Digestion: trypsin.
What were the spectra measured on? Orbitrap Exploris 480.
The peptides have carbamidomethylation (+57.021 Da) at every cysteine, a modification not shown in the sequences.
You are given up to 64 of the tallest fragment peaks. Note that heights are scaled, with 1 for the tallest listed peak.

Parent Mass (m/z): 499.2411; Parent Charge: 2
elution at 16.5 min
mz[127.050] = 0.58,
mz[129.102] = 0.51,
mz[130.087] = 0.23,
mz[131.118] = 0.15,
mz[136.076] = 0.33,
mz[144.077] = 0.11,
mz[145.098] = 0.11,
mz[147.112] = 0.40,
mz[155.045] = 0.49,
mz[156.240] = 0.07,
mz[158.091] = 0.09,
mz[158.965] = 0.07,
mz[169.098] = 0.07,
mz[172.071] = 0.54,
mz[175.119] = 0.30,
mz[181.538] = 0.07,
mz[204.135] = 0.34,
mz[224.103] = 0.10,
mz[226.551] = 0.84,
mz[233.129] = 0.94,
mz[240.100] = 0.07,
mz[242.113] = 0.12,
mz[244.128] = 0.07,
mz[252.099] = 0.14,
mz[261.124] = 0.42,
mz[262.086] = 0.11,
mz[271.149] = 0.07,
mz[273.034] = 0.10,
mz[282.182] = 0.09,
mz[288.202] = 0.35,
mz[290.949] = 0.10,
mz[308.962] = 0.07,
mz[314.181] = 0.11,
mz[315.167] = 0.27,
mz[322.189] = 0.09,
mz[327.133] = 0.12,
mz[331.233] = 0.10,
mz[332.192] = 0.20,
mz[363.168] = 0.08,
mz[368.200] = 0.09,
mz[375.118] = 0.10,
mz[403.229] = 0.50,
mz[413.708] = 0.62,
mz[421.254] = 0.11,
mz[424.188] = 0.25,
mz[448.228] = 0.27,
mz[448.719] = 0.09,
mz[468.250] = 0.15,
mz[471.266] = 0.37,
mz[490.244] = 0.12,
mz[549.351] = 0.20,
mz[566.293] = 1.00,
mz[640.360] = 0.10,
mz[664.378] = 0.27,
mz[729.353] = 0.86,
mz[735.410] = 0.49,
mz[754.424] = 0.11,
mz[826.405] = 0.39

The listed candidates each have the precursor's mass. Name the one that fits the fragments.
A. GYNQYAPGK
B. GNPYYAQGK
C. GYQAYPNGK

Option B. Matched b and y ion counts: 2 for A, 9 for B and 2 for C.

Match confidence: confident
Annotation: y1-H2O+ (129.102), y1-NH3+ (130.087), immonium Y (136.076), a2+ (144.077), y1+ (147.112), b2-NH3+ (155.045), b2+ (172.071), y2+ (204.135), int. PY-CO (233.129), b3-NH3+ (252.099), int. PY (261.124), y3-H2O+ (314.181), y3-NH3+ (315.167), int. YY (327.133), y3+ (332.192), int. YAQ (363.168), y4+ (403.229), y7++ (413.708), int. PYY (424.188), y5+ (566.293), y6+ (729.353), y7+ (826.405)